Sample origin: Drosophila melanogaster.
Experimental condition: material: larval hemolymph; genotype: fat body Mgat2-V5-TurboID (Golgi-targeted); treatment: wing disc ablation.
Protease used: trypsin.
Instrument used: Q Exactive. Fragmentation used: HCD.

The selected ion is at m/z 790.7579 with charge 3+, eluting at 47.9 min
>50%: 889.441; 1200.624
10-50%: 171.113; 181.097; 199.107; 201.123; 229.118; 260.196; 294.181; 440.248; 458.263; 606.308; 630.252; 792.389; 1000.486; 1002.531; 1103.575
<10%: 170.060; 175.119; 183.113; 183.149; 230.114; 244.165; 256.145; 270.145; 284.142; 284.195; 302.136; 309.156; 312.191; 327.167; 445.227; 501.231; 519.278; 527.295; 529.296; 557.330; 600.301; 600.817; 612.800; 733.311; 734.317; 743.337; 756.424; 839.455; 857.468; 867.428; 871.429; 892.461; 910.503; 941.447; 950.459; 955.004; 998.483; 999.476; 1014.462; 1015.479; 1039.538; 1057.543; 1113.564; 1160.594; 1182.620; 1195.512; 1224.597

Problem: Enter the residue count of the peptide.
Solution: Length: 23 residues.

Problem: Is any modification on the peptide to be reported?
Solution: The answer is no.

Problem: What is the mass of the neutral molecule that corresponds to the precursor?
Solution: 2369.252 Da, from (m/z − 1.00728) × 3.

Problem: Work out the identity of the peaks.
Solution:
260.196: y_2 +LK
519.278: y_5 +GSD
606.308: y_6 +S
792.389: y_7 +W
889.441: y_8 +P
445.227: y_8++
1002.531: y_9 +L
1103.575: y_10 +T
1200.624: y_11 +P
600.817: y_11++
171.113: b_2 +VA
458.263: b_5 +SSI
557.330: b_6 +V
756.424: b_8 +AQ
857.468: b_9 +T
1057.543: b_11 +AE
871.429: y_8-H2O
1182.620: y_11-H2O
327.167: b_4-H2O
440.248: b_5-H2O
839.455: b_9-H2O
910.503: b_10-H2O
1039.538: b_11-H2O
181.097: int. PT-H2O
183.113: int. SI-H2O
199.107: int. PT
201.123: int. SI
229.118: int. DL
230.114: int. QT
284.195: int. IVA
294.181: int. IPT-H2O
302.136: int. TAE
312.191: int. IPT
630.252: int. PWSGSD

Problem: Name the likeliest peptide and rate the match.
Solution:
  VASSIVAQTAEIPTLPWSGSDLK: secure, 99%

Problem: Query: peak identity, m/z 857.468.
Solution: The m/z 857.468 peak is b_9, meaning the first 9 residues (VASSIVAQT), charge 1+.

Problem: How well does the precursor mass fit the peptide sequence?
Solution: The m/z should be 790.7566 in theory, so the error is +1.7 ppm.